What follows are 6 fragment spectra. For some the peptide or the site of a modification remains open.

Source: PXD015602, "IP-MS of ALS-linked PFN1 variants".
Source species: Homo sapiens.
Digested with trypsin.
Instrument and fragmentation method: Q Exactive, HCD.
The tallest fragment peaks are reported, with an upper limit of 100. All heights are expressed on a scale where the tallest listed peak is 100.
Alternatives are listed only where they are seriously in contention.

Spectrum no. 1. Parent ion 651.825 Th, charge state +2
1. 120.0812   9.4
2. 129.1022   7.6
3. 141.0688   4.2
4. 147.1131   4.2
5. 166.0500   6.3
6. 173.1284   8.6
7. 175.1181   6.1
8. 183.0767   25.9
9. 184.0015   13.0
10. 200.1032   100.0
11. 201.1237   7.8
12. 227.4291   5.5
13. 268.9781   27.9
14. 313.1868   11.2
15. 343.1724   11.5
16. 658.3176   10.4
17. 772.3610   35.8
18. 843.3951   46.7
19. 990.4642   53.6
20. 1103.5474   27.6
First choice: AQIFANTVDN[Ammonia-loss]AR
Confidence in the match: 70%
Observed mass: 1301.635 Da
Labelled peaks:
  200.1032 b2
  990.4642 y9
  843.3951 y8
  772.3610 y7
  1103.5474 y10
  183.0767 b2-NH3
  343.1724 y3
  313.1868 b3
  658.3176 y6
  120.0812 Imm-F
  173.1284 internal-TV-CO
  201.1237 internal-TV
  175.1181 y1

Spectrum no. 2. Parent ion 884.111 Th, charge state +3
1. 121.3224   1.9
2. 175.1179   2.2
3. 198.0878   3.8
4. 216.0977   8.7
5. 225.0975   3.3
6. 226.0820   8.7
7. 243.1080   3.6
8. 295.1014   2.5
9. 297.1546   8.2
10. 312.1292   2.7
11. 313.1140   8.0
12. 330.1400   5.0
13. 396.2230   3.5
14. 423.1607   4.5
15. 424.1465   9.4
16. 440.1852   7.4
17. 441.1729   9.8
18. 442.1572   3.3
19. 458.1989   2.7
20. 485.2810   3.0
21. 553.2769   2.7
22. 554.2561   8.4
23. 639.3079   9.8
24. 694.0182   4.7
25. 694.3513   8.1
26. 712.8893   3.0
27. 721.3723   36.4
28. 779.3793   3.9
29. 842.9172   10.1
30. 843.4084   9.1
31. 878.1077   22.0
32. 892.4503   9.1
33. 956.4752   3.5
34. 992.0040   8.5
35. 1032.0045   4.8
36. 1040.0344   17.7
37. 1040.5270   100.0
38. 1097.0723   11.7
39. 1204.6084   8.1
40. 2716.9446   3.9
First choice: QNSQLPAQVQN[Deamidated]GPSQEELEIQRR
Confidence in the match: 90%
PTMs: deamidation on N11
Observed mass: 2649.311 Da
Labelled peaks:
  1040.5270 y18(2+)
  721.3723 y12(2+)
  878.1077 precursor-H2O(3+)
  1097.0723 y19(2+)
  842.9172 y14(2+)
  639.3079 internal-PAQVQN[Deamidated]
  441.1729 b4-NH3
  892.4503 y15(2+)
  226.0820 b2-NH3
  216.0977 internal-SQ
  992.0040 y17(2+)
  554.2561 b5-NH3
  297.1546 internal-PAQ
  1204.6084 y21(2+)
  313.1140 b3-NH3
  440.1852 b4-H2O
  330.1400 b3
  1032.0045 y18-NH3(2+)
  198.0878 internal-SQ-H2O
  243.1080 b2
  396.2230 internal-PAQV
  956.4752 y16(2+)
  225.0975 b2-H2O
  312.1292 b3-H2O
  553.2769 b5-H2O
  458.1989 b4
  175.1179 y1

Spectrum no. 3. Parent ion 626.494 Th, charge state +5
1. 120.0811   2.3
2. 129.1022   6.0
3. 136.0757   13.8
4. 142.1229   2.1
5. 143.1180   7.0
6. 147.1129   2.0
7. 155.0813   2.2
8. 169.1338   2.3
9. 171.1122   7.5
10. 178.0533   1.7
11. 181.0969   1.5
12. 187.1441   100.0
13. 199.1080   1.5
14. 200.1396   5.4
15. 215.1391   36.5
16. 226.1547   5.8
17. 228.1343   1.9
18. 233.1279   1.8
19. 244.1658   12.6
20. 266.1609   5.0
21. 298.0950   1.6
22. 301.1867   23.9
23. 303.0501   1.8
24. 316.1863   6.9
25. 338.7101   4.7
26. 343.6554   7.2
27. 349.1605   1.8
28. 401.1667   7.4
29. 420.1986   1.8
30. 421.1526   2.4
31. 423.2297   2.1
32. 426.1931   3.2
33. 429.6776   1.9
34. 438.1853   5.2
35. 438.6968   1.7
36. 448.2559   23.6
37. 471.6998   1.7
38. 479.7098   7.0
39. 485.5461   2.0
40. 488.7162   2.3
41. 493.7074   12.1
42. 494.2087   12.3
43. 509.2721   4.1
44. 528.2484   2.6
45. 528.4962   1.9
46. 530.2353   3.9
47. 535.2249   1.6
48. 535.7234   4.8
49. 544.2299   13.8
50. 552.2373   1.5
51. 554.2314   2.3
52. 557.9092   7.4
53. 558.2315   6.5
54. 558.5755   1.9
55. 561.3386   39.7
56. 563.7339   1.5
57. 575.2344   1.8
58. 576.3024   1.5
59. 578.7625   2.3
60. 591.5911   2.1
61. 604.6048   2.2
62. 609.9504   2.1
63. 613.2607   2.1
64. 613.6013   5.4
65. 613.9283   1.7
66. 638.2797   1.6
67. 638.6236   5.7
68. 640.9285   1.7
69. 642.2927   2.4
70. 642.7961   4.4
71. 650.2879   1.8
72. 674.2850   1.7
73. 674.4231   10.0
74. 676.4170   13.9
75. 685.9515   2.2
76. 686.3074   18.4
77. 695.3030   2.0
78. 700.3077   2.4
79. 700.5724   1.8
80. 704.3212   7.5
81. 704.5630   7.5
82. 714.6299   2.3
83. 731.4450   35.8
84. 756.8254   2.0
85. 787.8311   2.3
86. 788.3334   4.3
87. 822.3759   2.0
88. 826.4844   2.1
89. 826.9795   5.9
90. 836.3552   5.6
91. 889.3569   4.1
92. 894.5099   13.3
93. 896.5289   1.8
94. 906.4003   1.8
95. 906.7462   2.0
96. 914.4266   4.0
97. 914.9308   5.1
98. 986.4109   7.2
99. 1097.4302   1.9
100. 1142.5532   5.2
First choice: TLTPGGHAEHDGQPYC[Carbamidomethyl]HKPC[Trioxidation]YGILFGPK
Confidence in the match: 40%
Observed mass: 3127.434 Da
Labelled peaks:
  187.1441 a2
  561.3386 y5
  215.1391 b2
  731.4450 y7
  301.1867 y3
  448.2559 y4
  686.3074 internal-PYC[Carbamidomethyl]HK
  136.0757 Imm-Y
  894.5099 y8
  244.1658 y2
  674.4231 y6
  171.1122 internal-GI
  143.1180 internal-GI-CO
  316.1863 b3
  129.1022 y1-H2O
  226.1547 y2-H2O
  1142.5532 y10
  914.9308 y15(2+) M+1
  266.1609 internal-HK
  509.2721 b6-H2O
  914.4266 y15(2+)
  426.1931 internal-C[Carbamidomethyl]HK
  421.1526 internal-PYC[Carbamidomethyl]
  642.2927 b13-H2O(2+)
  120.0811 Imm-F
  155.0813 internal-PG
  609.9504 y15(3+)
  147.1129 y1
  695.3030 internal-PC[Trioxidation]YGIL
  822.3759 y21(3+)
  420.1986 internal-PGGHA
  349.1605 internal-PGGH
  298.0950 internal-C[Carbamidomethyl]H
  181.0969 internal-TP-H2O
  199.1080 internal-TP

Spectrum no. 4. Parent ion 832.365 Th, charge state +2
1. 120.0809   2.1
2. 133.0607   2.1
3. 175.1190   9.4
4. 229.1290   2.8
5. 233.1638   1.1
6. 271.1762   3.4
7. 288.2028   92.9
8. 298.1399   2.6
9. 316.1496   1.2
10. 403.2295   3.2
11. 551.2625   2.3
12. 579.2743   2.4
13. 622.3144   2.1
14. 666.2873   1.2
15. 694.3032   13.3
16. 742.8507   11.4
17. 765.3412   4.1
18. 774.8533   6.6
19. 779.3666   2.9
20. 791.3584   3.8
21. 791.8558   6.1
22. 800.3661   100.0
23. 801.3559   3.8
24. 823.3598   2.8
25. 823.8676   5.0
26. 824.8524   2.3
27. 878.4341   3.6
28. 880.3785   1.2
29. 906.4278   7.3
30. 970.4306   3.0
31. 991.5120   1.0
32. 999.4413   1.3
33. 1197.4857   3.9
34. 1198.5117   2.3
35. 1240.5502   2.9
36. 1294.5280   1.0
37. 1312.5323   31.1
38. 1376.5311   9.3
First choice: DSLLQDGEFSM[Oxidation]DLR with a sodium ion in place of a proton (+21.982 Da) (unlocalised)
Confidence in the match: 90%
Observed mass: 1662.715 Da
Labelled peaks:
  800.3661 precursor-CH4SO(2+)
  288.2028 y2
  1312.5323 b12-CH4SO
  694.3032 b6
  742.8507 y13-CH4SO(2+)
  175.1190 y1
  1376.5311 b12
  906.4278 y8-CH4SO
  774.8533 y13(2+)
  823.8676 precursor-H2O(2+) M+1
  271.1762 y2-NH3
  403.2295 y3
  970.4306 y8
  823.3598 precursor-H2O(2+)
  298.1399 b3-H2O
  120.0809 Imm-F
  316.1496 b3
  666.2873 y11-NH3(2+)

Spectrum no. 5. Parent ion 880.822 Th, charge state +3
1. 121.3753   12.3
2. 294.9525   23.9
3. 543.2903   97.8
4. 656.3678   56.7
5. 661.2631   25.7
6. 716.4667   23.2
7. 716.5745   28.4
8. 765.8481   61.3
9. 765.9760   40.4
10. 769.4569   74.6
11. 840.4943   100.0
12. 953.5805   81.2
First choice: TKEQIVEM[Oxidation]LVQEQLLAILPEAAR picked at isotope +2
Confidence in the match: 60%
Observed mass: 2639.444 Da (M+2 peak)
Labelled peaks:
  840.4943 y8
  543.2903 y5
  953.5805 y9
  769.4569 y7
  656.3678 y6

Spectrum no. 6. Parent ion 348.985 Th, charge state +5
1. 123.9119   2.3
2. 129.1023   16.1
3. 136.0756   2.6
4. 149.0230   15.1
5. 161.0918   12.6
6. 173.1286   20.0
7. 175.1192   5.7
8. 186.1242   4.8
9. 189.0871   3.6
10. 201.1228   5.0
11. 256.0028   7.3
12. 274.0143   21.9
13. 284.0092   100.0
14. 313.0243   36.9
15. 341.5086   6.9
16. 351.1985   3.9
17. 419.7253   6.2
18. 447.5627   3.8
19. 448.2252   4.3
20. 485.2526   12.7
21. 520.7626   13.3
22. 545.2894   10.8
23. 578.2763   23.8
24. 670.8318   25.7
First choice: VTSLGKDW[Oxidation]HRPC[Carbamidomethyl]LR
Confidence in the match: 75%
Observed mass: 1739.889 Da
Labelled peaks:
  670.8318 y10(2+)
  578.2763 y8(2+)
  173.1286 a2
  520.7626 b9(2+)
  485.2526 y11(3+)
  545.2894 y4
  419.7253 y6(2+)
  175.1192 y1
  201.1228 b2
  448.2252 y3
  351.1985 b7(2+)
  447.5627 y10(3+)